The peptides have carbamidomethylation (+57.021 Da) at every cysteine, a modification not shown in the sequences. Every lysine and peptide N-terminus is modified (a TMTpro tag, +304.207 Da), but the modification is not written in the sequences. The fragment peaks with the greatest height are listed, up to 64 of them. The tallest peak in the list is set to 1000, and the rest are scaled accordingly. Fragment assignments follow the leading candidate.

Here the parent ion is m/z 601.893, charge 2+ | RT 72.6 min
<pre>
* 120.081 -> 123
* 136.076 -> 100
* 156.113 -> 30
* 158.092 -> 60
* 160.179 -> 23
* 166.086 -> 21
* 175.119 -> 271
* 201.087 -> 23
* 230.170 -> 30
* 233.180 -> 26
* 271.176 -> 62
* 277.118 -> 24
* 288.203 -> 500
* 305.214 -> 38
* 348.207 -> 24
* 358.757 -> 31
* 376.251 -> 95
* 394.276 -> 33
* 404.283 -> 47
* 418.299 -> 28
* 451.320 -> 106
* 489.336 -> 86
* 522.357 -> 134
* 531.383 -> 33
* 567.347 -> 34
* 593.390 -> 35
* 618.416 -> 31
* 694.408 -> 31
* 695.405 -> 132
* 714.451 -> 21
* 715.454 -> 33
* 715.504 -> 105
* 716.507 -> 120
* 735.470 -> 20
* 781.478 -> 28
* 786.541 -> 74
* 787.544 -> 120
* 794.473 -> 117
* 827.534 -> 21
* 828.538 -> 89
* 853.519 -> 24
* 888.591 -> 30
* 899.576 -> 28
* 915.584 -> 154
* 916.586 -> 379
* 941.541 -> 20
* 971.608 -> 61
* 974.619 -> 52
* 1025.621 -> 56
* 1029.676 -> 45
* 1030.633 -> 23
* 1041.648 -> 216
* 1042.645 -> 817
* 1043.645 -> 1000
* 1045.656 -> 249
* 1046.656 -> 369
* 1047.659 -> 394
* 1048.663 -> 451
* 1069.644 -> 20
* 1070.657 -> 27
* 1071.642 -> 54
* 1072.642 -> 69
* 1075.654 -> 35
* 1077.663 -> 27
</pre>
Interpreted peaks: 158.09 -> y(1)-NH3, 175.12 -> y(1), 271.18 -> y(2)-NH3, 288.20 -> y(2), 305.21 -> tag ion, 376.25 -> b(1), 489.34 -> b(2), 714.45 -> y(6), 715.50 -> b(4), 786.54 -> b(5), 827.53 -> y(7), 915.58 -> b(6)
Matches: {"ALLLAELR": 0.99}
Modifications: only the fixed ones; Calculated monoisotopic mass: 1201.7719 Da; Bond coverage: 6 of 7; Protein's organism: Mus musculus; Observed mass: 1201.771 Da; Order not shown by the fragments: none

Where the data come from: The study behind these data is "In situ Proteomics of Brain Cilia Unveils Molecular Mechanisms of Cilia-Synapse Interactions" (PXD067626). This one is from Mus musculus. Conditions of this sample: extract: streptavidin-enriched biotinylated proteins; fraction: fraction 9. Cleavage enzyme: trypsin. Ion dissociation was performed by HCD.